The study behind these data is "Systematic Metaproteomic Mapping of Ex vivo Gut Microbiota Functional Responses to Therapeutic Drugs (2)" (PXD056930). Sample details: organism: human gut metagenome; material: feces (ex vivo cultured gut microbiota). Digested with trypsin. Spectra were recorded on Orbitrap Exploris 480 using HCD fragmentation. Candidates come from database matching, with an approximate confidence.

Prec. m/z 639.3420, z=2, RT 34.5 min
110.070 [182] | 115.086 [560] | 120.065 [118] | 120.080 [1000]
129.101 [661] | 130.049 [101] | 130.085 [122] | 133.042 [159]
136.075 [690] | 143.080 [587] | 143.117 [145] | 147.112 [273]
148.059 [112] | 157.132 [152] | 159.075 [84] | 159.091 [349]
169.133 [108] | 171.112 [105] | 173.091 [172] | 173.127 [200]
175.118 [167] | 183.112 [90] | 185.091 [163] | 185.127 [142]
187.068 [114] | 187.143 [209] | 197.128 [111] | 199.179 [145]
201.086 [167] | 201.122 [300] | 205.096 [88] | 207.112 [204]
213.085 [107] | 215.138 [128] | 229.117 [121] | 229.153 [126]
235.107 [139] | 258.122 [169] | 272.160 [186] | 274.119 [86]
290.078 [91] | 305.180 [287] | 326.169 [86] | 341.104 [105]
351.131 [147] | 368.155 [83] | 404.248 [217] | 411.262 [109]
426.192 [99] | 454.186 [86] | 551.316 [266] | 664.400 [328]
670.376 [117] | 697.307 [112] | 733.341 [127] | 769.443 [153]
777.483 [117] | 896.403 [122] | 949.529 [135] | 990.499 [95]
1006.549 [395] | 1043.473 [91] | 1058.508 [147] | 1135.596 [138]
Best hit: AAEGGDILFVGTK
Reliability: very strong
Calculated mass: 1276.6663 Da
Explained intensity: 41%
Backbone bonds with an ion: 9 of 12
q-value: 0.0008
Order taken from the database: G5-D6, G11-T12
Matched peaks:
110.070 [182] ? | 115.086 [560] a2 | 120.065 [118] ? | 120.080 [1000] immonium F
129.101 [661] y1-H2O | 130.049 [101] ? | 130.085 [122] y1-NH3 | 133.042 [159] ?
136.075 [690] ? | 143.080 [587] b2 | 143.117 [145] ? | 147.112 [273] y1
148.059 [112] ? | 157.132 [152] ? | 159.075 [84] ? | 159.091 [349] ?
169.133 [108] ? | 171.112 [105] ? | 173.091 [172] ? | 173.127 [200] ?
175.118 [167] ? | 183.112 [90] ? | 185.091 [163] ? | 185.127 [142] ?
187.068 [114] ? | 187.143 [209] ? | 197.128 [111] ? | 199.179 [145] ?
201.086 [167] ? | 201.122 [300] ? | 205.096 [88] ? | 207.112 [204] ?
213.085 [107] ? | 215.138 [128] ? | 229.117 [121] ? | 229.153 [126] ?
235.107 [139] ? | 258.122 [169] ? | 272.160 [186] ? | 274.119 [86] ?
290.078 [91] ? | 305.180 [287] y3 | 326.169 [86] ? | 341.104 [105] ?
351.131 [147] ? | 368.155 [83] b5-H2O | 404.248 [217] y4 | 411.262 [109] ?
426.192 [99] ? | 454.186 [86] ? | 551.316 [266] y5 | 664.400 [328] y6
670.376 [117] ? | 697.307 [112] ? | 733.341 [127] ? | 769.443 [153] ?
777.483 [117] y7 | 896.403 [122] ? | 949.529 [135] y9 | 990.499 [95] ?
1006.549 [395] y10 | 1043.473 [91] ? | 1058.508 [147] ? | 1135.596 [138] y11